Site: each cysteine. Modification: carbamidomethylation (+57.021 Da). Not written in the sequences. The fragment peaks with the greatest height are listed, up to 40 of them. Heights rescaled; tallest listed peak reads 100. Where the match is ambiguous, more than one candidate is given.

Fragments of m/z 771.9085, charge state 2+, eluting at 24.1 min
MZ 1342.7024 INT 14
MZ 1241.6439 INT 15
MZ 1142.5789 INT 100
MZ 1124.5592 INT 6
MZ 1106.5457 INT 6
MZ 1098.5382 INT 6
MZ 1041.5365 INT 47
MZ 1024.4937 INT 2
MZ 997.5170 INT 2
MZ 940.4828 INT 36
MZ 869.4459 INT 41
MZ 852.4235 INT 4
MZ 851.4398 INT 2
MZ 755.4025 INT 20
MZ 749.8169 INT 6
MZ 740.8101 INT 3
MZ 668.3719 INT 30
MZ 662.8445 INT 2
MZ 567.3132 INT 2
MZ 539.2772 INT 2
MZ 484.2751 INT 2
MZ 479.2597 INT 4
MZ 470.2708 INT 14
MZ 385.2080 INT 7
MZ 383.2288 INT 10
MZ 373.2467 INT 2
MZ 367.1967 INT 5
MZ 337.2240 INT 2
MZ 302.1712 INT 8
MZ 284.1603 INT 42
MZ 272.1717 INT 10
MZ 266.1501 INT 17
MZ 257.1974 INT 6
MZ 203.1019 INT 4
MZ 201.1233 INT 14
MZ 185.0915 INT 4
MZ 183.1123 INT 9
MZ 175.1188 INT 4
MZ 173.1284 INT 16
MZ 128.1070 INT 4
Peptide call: VTTVTTANSPTPTPR [99%]
Modified residues: none | Monoisotopic mass: 1541.8049 Da | Precursor error: -1.6 ppm | Matched intensity: 85% | Backbone bonds with an ion: 11 of 14 | Protein: CCZ1/INTU/HSP4 first Longin domain-containing protein (SMACR_06514, A0A8S8ZAX5) | Order not fixed by the main ion series: V1-T2, P10-T11, P12-T13
Assignments: 1142.5789 (y11), 1041.5365 (y10), 284.1603 (b3-H2O), 869.4459 (y8), 940.4828 (y9), 668.3719 (y6), 755.4025 (y7), 173.1284 (a2), 1241.6439 (y12), 1342.7024 (y13), 201.1233 (b2), 470.2708 (y4), 272.1717 (y2), 383.2288 (b4-H2O), 183.1123 (b2-H2O), 302.1712 (b3), 1124.5592 (y11-H2O), 175.1188 (y1), 185.0915 (internal SP), 852.4235 (y8-NH3), 203.1019 (internal TT), 662.8445 (y13-H2O(2+)), 484.2751 (b5-H2O), 851.4398 (y8-H2O)

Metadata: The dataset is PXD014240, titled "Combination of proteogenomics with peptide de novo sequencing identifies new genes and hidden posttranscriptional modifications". Sampled organism(s): Sordaria macrospora. Recorded for this sample: strain: R19027 (wild type); genotype: wild type; genome: PRJNA391581; material: mycelium; time: 7 days; medium: BMM liquid medium; method: trypsin digestion, pH 8. The protease here was trypsin.